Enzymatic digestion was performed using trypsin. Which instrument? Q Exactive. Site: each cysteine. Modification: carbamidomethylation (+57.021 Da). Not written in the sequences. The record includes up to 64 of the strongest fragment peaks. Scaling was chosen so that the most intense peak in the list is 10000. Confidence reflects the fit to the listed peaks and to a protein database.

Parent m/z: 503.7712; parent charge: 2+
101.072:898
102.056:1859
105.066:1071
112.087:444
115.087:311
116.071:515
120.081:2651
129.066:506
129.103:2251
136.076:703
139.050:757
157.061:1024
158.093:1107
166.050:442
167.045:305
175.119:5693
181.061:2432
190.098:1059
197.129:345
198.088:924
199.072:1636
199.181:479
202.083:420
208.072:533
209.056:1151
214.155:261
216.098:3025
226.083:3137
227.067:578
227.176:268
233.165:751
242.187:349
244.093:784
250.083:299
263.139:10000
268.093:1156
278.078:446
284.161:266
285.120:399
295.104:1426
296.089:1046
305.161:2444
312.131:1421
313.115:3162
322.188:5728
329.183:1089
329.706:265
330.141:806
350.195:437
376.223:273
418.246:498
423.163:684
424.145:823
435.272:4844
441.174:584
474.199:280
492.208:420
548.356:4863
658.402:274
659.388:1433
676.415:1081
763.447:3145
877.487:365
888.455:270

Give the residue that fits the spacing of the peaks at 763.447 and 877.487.
Peak-to-peak difference 114.040; matches asparagine (N), residue mass 114.043.

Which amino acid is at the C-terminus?
R, that is, arginine.

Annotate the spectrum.
- y1, 175.12
- y2, 322.19
- y3, 435.27
- y4, 548.36
- y5, 676.42
- y6, 763.45
- y7, 877.49
- b2, 244.09
- y1-NH3, 158.09
- y2-NH3, 305.16
- y3-NH3, 418.25
- y5-NH3, 659.39
- b2-H2O, 226.08
- b2-NH3, 227.07
- b3-H2O, 313.12
- b4-H2O, 441.17
- a1, 102.06
- a2, 216.10
- int. LI-CO, 199.18
- int. NS, 202.08
- int. LI, 227.18
- int. NSQ-H2O, 312.13
- int. SQL, 329.18
- int. NSQ, 330.14
- imm Q, 101.07
- imm R-NH3, 112.09
- imm F, 120.08

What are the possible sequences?
ENSQLIFR
Confidence: very strong, 99%

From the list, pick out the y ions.
y1, y2, y3, y4, y5, y6 and y7.

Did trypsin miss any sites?
No missed sites.